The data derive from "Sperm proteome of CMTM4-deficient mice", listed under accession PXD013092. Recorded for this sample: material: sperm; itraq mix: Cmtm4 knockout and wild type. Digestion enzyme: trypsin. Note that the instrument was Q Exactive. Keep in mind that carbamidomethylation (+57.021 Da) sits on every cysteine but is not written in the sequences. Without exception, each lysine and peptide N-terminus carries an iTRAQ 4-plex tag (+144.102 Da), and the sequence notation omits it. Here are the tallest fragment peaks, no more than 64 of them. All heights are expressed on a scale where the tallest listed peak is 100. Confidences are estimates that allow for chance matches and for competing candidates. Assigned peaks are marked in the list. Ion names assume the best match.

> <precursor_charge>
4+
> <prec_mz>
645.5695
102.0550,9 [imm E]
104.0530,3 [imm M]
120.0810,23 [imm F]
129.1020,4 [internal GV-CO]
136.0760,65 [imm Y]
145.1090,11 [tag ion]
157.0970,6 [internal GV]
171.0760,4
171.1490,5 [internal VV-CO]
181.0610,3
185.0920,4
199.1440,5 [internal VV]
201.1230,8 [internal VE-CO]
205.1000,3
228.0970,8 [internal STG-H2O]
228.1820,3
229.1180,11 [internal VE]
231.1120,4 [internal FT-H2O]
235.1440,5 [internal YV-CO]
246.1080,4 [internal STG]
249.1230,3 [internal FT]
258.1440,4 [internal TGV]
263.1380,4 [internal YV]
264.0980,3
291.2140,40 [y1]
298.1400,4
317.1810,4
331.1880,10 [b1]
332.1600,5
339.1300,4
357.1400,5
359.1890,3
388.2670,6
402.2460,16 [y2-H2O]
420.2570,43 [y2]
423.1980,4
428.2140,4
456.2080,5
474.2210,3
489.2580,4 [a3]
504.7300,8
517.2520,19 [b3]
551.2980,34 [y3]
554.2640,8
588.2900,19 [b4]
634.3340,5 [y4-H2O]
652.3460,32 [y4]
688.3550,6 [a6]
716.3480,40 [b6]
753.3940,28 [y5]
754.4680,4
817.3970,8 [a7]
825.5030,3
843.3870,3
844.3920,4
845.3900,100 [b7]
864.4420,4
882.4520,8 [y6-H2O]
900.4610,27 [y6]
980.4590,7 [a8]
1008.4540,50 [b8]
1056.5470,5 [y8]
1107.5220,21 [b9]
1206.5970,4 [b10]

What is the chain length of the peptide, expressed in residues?
It has 21 residues.

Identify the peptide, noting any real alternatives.
WGEAGAEYVVESTGVFTTMEK, high

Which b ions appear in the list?
b1, b3, b4, b6, b7, b8, b9 and b10.

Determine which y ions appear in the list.
y1, y2, y3, y4, y5, y6 and y8.